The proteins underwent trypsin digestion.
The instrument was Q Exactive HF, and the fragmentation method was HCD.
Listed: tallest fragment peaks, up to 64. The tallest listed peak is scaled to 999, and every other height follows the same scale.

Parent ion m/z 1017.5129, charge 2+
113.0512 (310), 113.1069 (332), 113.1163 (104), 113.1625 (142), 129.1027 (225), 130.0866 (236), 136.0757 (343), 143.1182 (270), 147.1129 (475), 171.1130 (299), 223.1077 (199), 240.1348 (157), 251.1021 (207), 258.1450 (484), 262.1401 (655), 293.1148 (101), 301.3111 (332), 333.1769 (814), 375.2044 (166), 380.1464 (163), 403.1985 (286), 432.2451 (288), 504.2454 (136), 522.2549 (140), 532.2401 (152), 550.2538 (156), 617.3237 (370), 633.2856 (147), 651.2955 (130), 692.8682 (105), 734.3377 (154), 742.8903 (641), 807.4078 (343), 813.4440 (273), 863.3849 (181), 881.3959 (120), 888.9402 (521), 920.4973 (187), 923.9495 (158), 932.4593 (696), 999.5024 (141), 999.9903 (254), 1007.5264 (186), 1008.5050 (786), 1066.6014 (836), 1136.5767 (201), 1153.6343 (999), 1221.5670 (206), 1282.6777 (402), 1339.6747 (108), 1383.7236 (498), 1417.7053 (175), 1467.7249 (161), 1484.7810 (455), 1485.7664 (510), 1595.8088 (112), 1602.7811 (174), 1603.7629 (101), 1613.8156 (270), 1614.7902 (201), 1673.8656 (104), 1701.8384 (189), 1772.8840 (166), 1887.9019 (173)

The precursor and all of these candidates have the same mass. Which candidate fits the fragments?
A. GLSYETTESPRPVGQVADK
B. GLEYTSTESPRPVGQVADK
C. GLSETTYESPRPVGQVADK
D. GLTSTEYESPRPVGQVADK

Selected: A, GLSYETTESPRPVGQVADK.

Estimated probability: 99%
Annotation: y1-H2O 129.10; y1-NH3 130.09; immonium Y 136.08; a2 143.12; y1 147.11; b2 171.11; internal SY-CO 223.11; b3-H2O 240.13; internal SY 251.10; b3 258.15; y2 262.14; internal YE 293.11; y3 333.18; internal SYE 380.15; b4-H2O 403.20; y4 432.25; a5 522.25; b5-H2O 532.24; b5 550.25; y6 617.32; b6-H2O 633.29; b6 651.30; b7-H2O 734.34; y14++ 742.89; y15++ 807.41; y8 813.44; b8-H2O 863.38; b8 881.40; y16++ 888.94; y17-NH3++ 923.95; y17++ 932.46; parent-H2O++ 1008.51; y10 1066.60; y11 1153.63; b11 1221.57; y12 1282.68; y13 1383.72; b13 1417.71; y14 1484.78; y15-H2O 1595.81; b15 1602.78; y15 1613.82; b16 1701.84; b17 1772.88; b18 1887.90